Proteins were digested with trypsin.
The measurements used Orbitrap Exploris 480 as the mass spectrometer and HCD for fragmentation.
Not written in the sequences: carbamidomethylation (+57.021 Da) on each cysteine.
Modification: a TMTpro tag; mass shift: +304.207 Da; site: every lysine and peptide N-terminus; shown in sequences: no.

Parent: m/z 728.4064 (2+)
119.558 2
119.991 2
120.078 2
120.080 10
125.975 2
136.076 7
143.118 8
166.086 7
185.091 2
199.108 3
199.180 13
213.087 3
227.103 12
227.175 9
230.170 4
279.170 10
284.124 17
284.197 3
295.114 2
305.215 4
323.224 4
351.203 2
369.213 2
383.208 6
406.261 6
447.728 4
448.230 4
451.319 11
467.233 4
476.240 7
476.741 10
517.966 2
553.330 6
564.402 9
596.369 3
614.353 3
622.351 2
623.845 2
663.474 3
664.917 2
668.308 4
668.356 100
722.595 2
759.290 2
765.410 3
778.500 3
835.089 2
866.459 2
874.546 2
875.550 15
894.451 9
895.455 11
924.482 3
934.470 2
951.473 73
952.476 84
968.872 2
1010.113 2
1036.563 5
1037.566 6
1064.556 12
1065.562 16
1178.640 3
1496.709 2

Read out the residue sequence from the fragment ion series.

The precursor sits at m/z 728.4064 with charge 2+, so the neutral mass is 1454.798 Da.

b series read N-terminus first; origin at a proton (1.007):
b1 406.261: +405.254 = T with the terminal +304.21
b2 553.330: +147.069 = F
b3 668.356: +115.026 = D
b4 765.410: +97.054 = P
b5 894.451: +129.041 = E
b6 951.473: +57.022 = G
b7 1064.556: +113.083 = L/I
MH+ - H2O - last b ion: 373.24 = a gap, not read here

So far the sequence reads TFDPEGL[373.24 Da], with masses in place of the unread parts. L is written for L/I.

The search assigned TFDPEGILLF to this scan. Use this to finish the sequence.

373.24: LLF, 373.237 by calculation
Total: 1454.798 Da calculated, 1454.798 Da from the precursor.

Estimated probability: 99%
Explained peaks: [(668.356, "b3"), (952.476, "b6 iso1"), (951.473, "b6"), (284.124, "PEG internal"), (199.180, "IL-CO internal"), (227.103, "PE internal"), (1064.556, "b7"), (895.455, "b5 iso1"), (120.080, "imm. F"), (279.170, "y2"), (894.451, "b5"), (227.175, "IL internal"), (166.086, "y1"), (553.330, "b2"), (1037.566, "a7 iso1"), (406.261, "b1"), (1036.563, "a7"), (305.215, "whole tag"), (199.108, "PE-CO internal"), (213.087, "DP internal"), (765.410, "b4"), (284.197, "GIL internal"), (866.459, "a5"), (185.091, "DP-CO internal")]